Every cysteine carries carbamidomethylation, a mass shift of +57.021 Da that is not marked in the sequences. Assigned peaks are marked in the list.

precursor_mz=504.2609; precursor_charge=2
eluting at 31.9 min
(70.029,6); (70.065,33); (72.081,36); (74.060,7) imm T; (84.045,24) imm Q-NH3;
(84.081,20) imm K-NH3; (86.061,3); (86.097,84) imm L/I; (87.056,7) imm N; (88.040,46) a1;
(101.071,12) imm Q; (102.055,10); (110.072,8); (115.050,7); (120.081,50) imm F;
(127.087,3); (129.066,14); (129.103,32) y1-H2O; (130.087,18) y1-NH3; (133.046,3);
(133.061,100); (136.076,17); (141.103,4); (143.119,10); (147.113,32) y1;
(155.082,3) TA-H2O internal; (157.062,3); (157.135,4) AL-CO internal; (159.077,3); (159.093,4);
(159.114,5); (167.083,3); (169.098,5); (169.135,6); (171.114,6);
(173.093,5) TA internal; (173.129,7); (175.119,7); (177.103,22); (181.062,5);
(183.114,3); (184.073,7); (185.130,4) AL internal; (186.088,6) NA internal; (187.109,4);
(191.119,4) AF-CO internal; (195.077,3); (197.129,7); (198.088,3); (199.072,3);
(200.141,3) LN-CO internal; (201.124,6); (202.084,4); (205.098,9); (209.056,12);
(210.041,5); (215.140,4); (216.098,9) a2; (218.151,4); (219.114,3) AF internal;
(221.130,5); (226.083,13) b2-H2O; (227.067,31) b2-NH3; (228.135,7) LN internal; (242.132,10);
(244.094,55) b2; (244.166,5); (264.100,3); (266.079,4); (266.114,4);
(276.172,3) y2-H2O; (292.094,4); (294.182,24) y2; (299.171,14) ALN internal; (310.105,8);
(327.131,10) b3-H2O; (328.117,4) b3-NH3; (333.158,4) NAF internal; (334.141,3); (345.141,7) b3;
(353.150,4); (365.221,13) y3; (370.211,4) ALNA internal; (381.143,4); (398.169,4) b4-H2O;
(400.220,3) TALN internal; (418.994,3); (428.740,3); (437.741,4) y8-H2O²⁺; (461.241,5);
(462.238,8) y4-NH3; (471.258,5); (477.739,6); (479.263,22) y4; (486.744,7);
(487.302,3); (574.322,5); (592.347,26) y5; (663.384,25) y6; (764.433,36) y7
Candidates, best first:
  DQTALNAFK (near certain, 99%)
Formula: C44H70N12O15
Calculated mass: 1006.5084 Da
Mass error: -1.1 ppm
Explained intensity: 58%
Bond coverage: 7 of 8
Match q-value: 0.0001
Order taken from the database: D1-Q2

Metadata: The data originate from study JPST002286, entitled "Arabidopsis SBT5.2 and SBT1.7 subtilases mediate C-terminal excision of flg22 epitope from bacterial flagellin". Apoplastic fluid or o-chlorophenol-extracted culture medium proteins (or gel pieces) reduced with TCEP, alkylated, Lys-C/trypsin digested, C18 desalted; flagellin digests extracted without trypsin. Nano-LC C18, Q Exactive DDA, HCD top10. Recorded for this sample: organism: Arabidopsis thaliana; strain: Columbia; material: submerged culture medium; genotype: wild type; medium: B5 liquid medium with 1% sucrose; extract: Lys-C/trypsin digest. The protein sample was treated with trypsin for digestion. Fragmentation: HCD; instrument: Q Exactive.